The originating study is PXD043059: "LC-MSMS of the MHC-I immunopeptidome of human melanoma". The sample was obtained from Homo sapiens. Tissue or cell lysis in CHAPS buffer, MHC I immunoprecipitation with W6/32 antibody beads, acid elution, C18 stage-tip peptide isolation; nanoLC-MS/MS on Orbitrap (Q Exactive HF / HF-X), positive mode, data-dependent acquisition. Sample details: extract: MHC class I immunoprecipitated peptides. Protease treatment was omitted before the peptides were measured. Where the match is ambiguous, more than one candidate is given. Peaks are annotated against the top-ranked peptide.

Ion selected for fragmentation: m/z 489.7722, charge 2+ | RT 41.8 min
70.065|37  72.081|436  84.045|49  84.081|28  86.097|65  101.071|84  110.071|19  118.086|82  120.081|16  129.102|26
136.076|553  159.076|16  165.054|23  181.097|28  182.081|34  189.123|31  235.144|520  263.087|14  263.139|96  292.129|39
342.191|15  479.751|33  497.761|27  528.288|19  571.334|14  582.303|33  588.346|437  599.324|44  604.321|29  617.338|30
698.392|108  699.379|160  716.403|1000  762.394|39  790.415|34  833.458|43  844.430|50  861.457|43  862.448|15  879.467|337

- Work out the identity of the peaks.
  - 118.086: y1
- 189.123: y2
- 588.346: y6
- 716.403: y7
- 879.467: y8
- 263.139: b2
- 604.321: b5
- 790.415: b7
- 861.457: b8
- 698.392: y7-H2O
- 699.379: y7-NH3
- 862.448: y8-NH3
- 844.430: b8-NH3
- 235.144: a2
- 833.458: a8
- 159.076: internal-SA
- 292.129: internal-YQ
- 342.191: internal-QGR
- 72.081: Imm-V
- 84.045: Imm-Q-NH3
- 101.071: Imm-Q
- 136.076: Imm-Y

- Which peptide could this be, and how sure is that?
  VYQGRVSAV
Estimated confidence: 99%

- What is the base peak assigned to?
  The ion y7 gives the peak at m/z 716.403; it corresponds to the last 7 residues (QGRVSAV), charge 1+.